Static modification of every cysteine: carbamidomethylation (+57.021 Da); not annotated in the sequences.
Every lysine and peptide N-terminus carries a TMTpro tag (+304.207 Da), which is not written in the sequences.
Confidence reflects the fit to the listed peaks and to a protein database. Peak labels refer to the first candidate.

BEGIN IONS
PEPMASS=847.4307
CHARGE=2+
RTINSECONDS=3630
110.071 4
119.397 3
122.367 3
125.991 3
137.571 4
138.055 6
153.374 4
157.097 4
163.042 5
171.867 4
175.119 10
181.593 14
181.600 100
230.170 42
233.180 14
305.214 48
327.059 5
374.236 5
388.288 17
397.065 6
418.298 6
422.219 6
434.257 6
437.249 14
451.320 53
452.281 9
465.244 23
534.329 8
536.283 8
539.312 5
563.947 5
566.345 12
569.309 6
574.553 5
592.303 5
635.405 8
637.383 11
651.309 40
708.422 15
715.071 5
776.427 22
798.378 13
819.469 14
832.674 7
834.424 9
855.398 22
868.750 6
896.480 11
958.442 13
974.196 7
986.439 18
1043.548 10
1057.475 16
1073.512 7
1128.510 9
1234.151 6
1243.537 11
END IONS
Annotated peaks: {"451.320": "y1+", "305.214": "cleaved tag", "651.309": "b3+", "465.244": "b1+", "855.398": "b5+", "986.439": "b6+", "1057.475": "b7+", "708.422": "y4+", "437.249": "a1+", "798.378": "b4+", "958.442": "a6+", "566.345": "y2+", "637.383": "y3+", "1243.537": "b9+", "896.480": "y6+", "1043.548": "y7+", "1128.510": "b8+", "536.283": "b2+"}
Best hit: CADFGMAADK
Certainty: secure
Also possible: none
Formula: C60[13C]14H118N14[15N]4O22S2 | Explained intensity: 46% | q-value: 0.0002 | Order not shown by the fragments: none

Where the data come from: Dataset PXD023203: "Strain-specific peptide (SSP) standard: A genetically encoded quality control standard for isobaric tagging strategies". This one is from Mus musculus. Sample details: material: liver; mixed channels: liver from 8 mouse strains (129S1/SvImJ, A/J, C57BL/6J, CAST/EiJ, NOD/ShiLtJ, NZO/HlLtJ, PWK/PhJ, WSB/EiJ). The sample was digested using trypsin. The spectra come from Orbitrap Eclipse, and fragmentation was by HCD.